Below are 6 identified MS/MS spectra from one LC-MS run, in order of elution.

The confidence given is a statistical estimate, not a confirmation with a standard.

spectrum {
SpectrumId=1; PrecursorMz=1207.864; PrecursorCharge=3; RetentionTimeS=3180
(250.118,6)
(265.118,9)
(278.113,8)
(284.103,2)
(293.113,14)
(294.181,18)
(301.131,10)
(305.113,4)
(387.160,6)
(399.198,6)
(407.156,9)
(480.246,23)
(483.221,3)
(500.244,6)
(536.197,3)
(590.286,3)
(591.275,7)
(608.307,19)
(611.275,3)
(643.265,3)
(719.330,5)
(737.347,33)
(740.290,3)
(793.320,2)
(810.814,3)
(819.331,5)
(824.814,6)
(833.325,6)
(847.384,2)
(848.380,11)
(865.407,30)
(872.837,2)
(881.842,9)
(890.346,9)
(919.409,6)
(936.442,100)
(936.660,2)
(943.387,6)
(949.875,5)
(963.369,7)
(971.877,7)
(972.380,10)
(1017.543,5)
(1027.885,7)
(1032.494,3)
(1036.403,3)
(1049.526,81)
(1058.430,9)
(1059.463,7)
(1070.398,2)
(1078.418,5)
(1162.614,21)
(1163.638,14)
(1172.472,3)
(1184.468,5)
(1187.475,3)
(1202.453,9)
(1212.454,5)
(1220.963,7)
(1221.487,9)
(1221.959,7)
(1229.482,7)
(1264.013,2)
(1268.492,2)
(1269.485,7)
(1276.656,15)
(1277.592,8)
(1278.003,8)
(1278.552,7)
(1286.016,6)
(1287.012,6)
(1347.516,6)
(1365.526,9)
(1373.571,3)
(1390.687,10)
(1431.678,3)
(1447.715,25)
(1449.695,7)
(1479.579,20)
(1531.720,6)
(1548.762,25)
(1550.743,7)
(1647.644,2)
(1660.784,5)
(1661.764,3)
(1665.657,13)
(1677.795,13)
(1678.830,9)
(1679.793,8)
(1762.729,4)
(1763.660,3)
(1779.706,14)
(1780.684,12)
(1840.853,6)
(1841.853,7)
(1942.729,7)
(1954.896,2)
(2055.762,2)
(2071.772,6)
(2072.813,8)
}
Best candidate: YENEGVNHDGSYNWNYETGNNIIAQEQGEFK at M+2 (prob. 0.99)
Theoretical neutral mass: 3618.5560 Da
Intensity explained: 79%
Bond coverage: 23 of 30
Matched peaks: {"250.118": "internal YN-CO", "265.118": "a2", "278.113": "internal YN", "293.113": "b2", "294.181": "y2", "301.131": "internal NW", "387.160": "internal TGNN", "399.198": "internal GNNI", "407.156": "b3", "480.246": "y4", "536.197": "b4", "590.286": "y5-H2O", "591.275": "y5-NH3", "608.307": "y5", "719.330": "y6-H2O", "737.347": "y6", "740.290": "b13(2+)", "824.814": "b14-NH3(2+)", "833.325": "b14(2+)", "847.384": "y7-H2O", "848.380": "y7-NH3", "865.407": "y7", "881.842": "b15-NH3(2+)", "890.346": "b15(2+)", "919.409": "y8-NH3", "936.442": "y8", "943.387": "b8", "963.369": "b16-NH3(2+)", "971.877": "b16(2+)", "972.380": "b16(2+)+i", "1027.885": "b17-NH3(2+)", "1032.494": "y9-NH3", "1036.403": "b17(2+)", "1049.526": "y9", "1058.430": "b9", "1078.418": "b18-NH3(2+)", "1162.614": "y10", "1172.472": "b20(2+)", "1184.468": "b11-H2O", "1202.453": "b11", "1220.963": "b21-NH3(2+)", "1229.482": "b21(2+)", "1276.656": "y11", "1286.016": "b22(2+)", "1347.516": "b12-H2O", "1365.526": "b12", "1390.687": "y12", "1447.715": "y13", "1479.579": "b13", "1531.720": "y14-NH3", "1548.762": "y14", "1647.644": "b14-H2O", "1660.784": "y15-NH3", "1665.657": "b14", "1677.795": "y15", "1779.706": "b15", "1840.853": "y16", "1841.853": "y16+i", "1942.729": "b16", "1954.896": "y17", "2071.772": "b17"}

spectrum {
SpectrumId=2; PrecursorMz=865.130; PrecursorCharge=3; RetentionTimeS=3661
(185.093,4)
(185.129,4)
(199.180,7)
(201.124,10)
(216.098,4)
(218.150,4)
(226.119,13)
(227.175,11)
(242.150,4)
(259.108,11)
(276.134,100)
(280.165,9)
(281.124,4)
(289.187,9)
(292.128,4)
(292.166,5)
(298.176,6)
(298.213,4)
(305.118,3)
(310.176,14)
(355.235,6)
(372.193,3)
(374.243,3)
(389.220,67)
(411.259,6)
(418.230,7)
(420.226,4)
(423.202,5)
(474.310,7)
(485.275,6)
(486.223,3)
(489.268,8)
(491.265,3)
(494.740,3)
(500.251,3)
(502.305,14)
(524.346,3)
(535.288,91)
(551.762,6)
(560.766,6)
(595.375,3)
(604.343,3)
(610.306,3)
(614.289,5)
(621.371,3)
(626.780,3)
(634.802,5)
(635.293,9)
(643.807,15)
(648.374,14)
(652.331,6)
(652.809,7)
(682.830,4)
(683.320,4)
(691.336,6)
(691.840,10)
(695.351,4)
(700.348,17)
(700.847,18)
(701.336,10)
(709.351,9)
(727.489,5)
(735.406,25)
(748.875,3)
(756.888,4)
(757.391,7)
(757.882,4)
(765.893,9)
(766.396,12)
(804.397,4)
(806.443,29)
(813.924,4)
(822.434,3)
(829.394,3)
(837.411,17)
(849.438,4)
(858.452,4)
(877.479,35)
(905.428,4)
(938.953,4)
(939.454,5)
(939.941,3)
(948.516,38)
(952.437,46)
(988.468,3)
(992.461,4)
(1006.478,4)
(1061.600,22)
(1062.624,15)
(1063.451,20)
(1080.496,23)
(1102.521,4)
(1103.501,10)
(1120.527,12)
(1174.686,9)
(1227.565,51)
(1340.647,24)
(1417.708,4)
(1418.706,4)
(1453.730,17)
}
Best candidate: QYKPTDATTNPSLILAAASLPQYK at M+2 (prob. 0.99)
Theoretical neutral mass: 2590.3643 Da
Intensity explained: 50%
Bond coverage: 16 of 23
Protein's organism: Psylliodes chrysocephalus
Matched peaks: {"280.165": "internal PSL-H2O", "292.128": "b2", "292.166": "y2-H2O", "298.176": "internal PSL", "298.213": "internal ILA", "310.176": "y2", "389.220": "internal YKP", "411.259": "internal PSLI", "420.226": "b3", "486.223": "internal PTDAT", "494.740": "b9-H2O(2+)", "500.251": "b4-NH3", "524.346": "internal PSLIL", "535.288": "y4", "551.762": "b10-H2O(2+)", "560.766": "b10(2+)", "643.807": "b12-H2O(2+)", "648.374": "y5", "652.809": "b12(2+)", "700.348": "b13-H2O(2+)", "700.847": "b13-NH3(2+)", "709.351": "b13(2+)", "735.406": "y6", "756.888": "b14-H2O(2+)", "757.391": "b14-NH3(2+)", "765.893": "b14(2+)", "766.396": "b14(2+)+i", "804.397": "b7", "806.443": "y7", "813.924": "b15-NH3(2+)", "822.434": "b15(2+)", "849.438": "b16-NH3(2+)", "858.452": "prec-H2O(3+)", "877.479": "y8", "905.428": "b8", "948.516": "y9", "988.468": "b9-H2O", "1006.478": "b9", "1061.600": "y10", "1102.521": "b10-H2O", "1103.501": "b10-NH3", "1120.527": "b10", "1174.686": "y11", "1417.708": "b13", "1418.706": "b13+i"}

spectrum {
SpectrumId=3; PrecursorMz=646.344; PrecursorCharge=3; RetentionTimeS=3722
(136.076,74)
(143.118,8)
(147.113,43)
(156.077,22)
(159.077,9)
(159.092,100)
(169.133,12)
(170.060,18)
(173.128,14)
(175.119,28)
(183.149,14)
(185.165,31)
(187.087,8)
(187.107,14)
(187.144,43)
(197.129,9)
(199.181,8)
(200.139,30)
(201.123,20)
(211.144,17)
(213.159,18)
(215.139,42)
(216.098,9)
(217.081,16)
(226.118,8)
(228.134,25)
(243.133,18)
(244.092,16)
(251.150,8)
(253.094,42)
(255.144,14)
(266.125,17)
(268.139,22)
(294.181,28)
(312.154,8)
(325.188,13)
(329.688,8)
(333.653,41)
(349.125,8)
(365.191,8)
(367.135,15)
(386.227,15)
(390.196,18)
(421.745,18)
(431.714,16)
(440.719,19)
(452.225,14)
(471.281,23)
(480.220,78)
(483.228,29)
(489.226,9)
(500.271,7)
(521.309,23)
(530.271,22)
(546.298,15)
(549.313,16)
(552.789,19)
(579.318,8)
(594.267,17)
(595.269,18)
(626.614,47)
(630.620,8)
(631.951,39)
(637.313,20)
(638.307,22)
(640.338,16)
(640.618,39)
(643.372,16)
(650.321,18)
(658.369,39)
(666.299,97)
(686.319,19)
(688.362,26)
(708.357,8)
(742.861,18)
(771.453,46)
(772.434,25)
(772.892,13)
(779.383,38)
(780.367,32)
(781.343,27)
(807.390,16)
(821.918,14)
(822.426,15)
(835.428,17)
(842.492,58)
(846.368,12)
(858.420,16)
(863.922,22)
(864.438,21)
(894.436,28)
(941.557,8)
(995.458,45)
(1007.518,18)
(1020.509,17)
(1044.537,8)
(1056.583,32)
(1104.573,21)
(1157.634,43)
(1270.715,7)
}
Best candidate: HDNLWLTDVALHQVFK at M+1 (prob. 0.99)
Theoretical neutral mass: 1935.0003 Da
Intensity explained: 52%
Bond coverage: 14 of 15
Protein's organism: Psylliodes chrysocephalus
Matched peaks: {"147.113": "y1", "159.092": "imm W", "187.144": "internal LT-CO", "197.129": "y3(2+)", "200.139": "internal NL-CO", "215.139": "internal LT", "217.081": "internal TD", "228.134": "internal NL", "251.150": "internal LH", "253.094": "b2", "266.125": "internal HQ", "294.181": "y2", "329.688": "y5(2+)", "333.653": "b5(2+)", "349.125": "b3-H2O", "365.191": "internal HQV", "367.135": "b3", "386.227": "y6(2+)", "390.196": "b6(2+)", "421.745": "y7(2+)", "431.714": "b7-H2O(2+)", "440.719": "b7(2+)", "452.225": "a4", "471.281": "y8(2+)", "480.220": "b4", "489.226": "b8-H2O(2+)", "521.309": "y4", "579.318": "y10(2+)", "638.307": "a5", "640.338": "prec-NH3(3+)", "658.369": "y5", "666.299": "b5", "708.357": "b12(2+)", "771.453": "y6", "779.383": "b6", "821.918": "b14(2+)", "822.426": "b14(2+)+i", "842.492": "y7", "941.557": "y8", "995.458": "b8", "1056.583": "y9", "1157.634": "y10", "1270.715": "y11"}

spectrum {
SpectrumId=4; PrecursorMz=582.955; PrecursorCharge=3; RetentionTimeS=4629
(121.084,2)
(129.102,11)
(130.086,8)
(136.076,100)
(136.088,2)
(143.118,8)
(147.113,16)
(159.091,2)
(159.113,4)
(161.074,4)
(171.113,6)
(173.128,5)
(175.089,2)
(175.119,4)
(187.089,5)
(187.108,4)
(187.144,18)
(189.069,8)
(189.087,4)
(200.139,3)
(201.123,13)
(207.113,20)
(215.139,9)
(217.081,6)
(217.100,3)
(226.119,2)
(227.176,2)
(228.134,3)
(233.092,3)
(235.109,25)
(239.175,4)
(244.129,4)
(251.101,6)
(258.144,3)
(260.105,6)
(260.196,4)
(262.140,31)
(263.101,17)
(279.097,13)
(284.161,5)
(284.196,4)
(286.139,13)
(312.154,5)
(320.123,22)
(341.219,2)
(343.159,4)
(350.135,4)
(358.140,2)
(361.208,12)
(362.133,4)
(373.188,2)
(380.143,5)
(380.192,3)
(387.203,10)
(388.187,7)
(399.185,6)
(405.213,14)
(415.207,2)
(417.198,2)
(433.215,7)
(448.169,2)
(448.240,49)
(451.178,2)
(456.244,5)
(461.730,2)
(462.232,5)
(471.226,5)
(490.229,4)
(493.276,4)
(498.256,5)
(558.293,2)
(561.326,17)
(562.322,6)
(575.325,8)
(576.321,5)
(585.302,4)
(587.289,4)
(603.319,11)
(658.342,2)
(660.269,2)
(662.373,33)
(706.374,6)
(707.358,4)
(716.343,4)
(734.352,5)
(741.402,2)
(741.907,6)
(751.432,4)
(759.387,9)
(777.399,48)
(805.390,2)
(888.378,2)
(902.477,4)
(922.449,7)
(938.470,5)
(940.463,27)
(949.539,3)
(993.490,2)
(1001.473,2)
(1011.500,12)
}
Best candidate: FDGILGMAYDTISVDK at M+2 (prob. 0.98)
Theoretical neutral mass: 1743.8389 Da
Intensity explained: 74%
Bond coverage: 12 of 15
Protein's organism: Psylliodes chrysocephalus
Matched peaks: {"129.102": "y1-H2O", "130.086": "y1-NH3", "136.076": "imm Y", "143.118": "internal GI-CO", "147.113": "y1", "159.113": "internal SV-CO", "161.074": "internal GM-CO", "171.113": "internal GI", "173.128": "internal IS-CO", "187.108": "internal SV", "187.144": "internal TI-CO", "189.069": "internal GM", "189.087": "internal DT-CO", "201.123": "internal IS", "215.139": "internal TI", "217.081": "internal DT", "227.176": "internal IL", "235.109": "a2", "244.129": "y2-H2O", "251.101": "internal YD-CO", "260.105": "internal GMA", "262.140": "y2", "263.101": "b2", "279.097": "internal YD", "284.196": "internal GIL", "286.139": "internal DGI", "320.123": "b3", "341.219": "internal GILG", "350.135": "internal AYD", "361.208": "y3", "362.133": "internal YDT-H2O", "373.188": "internal LGMA", "380.143": "internal YDT", "417.198": "internal DTIS", "448.240": "y4", "461.730": "y8-H2O(2+)", "462.232": "y8-H2O(2+)+i", "561.326": "y5", "585.302": "b6-H2O", "603.319": "b6", "662.373": "y6", "716.343": "b7-H2O", "734.352": "b7", "759.387": "y7-H2O", "777.399": "y7", "805.390": "b8", "922.449": "y8-H2O", "940.463": "y8", "993.490": "y9-H2O", "1011.500": "y9"}

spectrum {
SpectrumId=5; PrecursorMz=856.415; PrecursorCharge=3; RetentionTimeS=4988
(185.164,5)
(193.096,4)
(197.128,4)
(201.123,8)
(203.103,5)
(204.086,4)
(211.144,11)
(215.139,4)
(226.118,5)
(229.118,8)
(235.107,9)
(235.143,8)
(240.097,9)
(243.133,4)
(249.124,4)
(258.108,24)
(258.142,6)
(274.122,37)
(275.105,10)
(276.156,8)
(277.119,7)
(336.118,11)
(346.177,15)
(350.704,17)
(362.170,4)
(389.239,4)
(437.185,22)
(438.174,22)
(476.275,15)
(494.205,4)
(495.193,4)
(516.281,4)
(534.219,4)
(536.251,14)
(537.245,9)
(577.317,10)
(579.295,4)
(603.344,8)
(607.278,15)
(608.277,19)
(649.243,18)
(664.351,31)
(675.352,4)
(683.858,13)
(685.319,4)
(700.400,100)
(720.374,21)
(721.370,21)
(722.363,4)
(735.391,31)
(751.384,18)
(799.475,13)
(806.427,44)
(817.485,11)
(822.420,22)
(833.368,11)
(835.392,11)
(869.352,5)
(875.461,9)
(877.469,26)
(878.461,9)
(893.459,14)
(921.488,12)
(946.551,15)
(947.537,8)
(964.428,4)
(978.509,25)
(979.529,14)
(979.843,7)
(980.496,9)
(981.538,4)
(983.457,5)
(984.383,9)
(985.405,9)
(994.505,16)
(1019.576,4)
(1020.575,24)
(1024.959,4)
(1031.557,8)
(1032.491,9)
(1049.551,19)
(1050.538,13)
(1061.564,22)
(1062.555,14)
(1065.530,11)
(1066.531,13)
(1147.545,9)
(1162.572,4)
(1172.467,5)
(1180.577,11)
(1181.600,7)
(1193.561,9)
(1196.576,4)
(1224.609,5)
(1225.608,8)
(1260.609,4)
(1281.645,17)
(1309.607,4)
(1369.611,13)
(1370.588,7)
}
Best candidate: TETDFYEVEGIGYDFVPTVLDR at M+2 (prob. 0.90)
Theoretical neutral mass: 2564.1959 Da
Intensity explained: 18%
Bond coverage: 8 of 21
Protein's organism: Psylliodes chrysocephalus
Matched peaks: {"203.103": "a2", "350.704": "y6(2+)", "603.344": "y5", "700.400": "y6", "799.475": "y7", "946.551": "y8", "985.405": "b8", "1061.564": "y9", "1224.609": "y10", "1225.608": "y10+i", "1281.645": "y11"}

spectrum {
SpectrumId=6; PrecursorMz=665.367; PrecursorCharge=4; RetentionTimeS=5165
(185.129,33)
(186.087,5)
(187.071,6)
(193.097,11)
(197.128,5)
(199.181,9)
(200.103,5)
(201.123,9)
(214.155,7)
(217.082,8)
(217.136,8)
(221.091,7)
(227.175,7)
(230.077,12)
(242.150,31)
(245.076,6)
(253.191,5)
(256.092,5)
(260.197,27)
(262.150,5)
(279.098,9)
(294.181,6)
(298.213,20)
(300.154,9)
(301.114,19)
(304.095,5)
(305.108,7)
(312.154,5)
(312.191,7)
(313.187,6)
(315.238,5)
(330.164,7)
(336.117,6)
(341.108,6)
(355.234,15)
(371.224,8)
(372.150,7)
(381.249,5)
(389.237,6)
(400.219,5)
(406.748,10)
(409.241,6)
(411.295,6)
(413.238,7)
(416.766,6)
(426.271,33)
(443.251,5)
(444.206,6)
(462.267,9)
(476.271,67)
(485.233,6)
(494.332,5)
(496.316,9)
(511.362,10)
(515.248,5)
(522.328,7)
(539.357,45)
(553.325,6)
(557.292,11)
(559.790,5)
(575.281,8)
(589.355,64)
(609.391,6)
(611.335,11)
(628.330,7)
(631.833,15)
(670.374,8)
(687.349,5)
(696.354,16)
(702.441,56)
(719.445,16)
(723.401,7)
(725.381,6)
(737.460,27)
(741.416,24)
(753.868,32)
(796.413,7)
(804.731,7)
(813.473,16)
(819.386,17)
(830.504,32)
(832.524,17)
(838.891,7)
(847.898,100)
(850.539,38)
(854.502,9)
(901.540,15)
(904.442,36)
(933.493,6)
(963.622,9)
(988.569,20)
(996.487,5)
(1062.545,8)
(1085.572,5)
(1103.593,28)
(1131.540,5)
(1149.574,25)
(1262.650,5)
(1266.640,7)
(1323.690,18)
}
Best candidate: ALLQLPTIIADNAGYDSAQLISELK at M+1 (prob. 0.98)
Theoretical neutral mass: 2656.4323 Da
Intensity explained: 63%
Bond coverage: 17 of 24
Protein's organism: Psylliodes chrysocephalus
Matched peaks: {"185.129": "b2", "186.087": "internal NA", "187.071": "internal AD", "193.097": "internal GY-CO", "199.181": "internal LL-CO", "200.103": "internal AQ", "201.123": "internal IS", "214.155": "internal LQ-CO", "217.082": "internal SE", "221.091": "internal GY", "227.175": "internal LL", "230.077": "internal DN", "242.150": "internal LQ", "260.197": "y2", "279.098": "internal YD", "294.181": "internal LPT-H2O", "298.213": "b3", "300.154": "internal IAD", "301.114": "internal ADN", "312.154": "internal ISE-H2O", "312.191": "internal LPT", "313.187": "internal AQL", "330.164": "internal ISE", "336.117": "internal GYD", "355.234": "internal LLQ", "371.224": "y3-H2O", "372.150": "internal ADNA", "389.237": "y3", "400.219": "internal SAQL", "406.748": "y7-H2O(2+)", "409.241": "b4-NH3", "413.238": "internal IIAD", "426.271": "b4", "443.251": "internal LISE", "476.271": "y4", "496.316": "internal PTIIA", "511.362": "a5", "522.328": "b5-NH3", "539.357": "b5", "589.355": "y5", "702.441": "y6", "719.445": "b7-H2O", "737.460": "b7", "813.473": "y7-NH3", "830.504": "y7", "832.524": "b8-H2O", "850.539": "b8", "901.540": "y8", "963.622": "b9", "988.569": "y9", "1085.572": "y10-H2O", "1103.593": "y10", "1323.690": "y12"}

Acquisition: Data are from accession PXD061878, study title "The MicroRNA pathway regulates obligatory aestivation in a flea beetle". The sample comes from Psylliodes chrysocephalus. The proteins underwent trypsin digestion. Peptides were fragmented with HCD and the spectra were recorded on Q Exactive.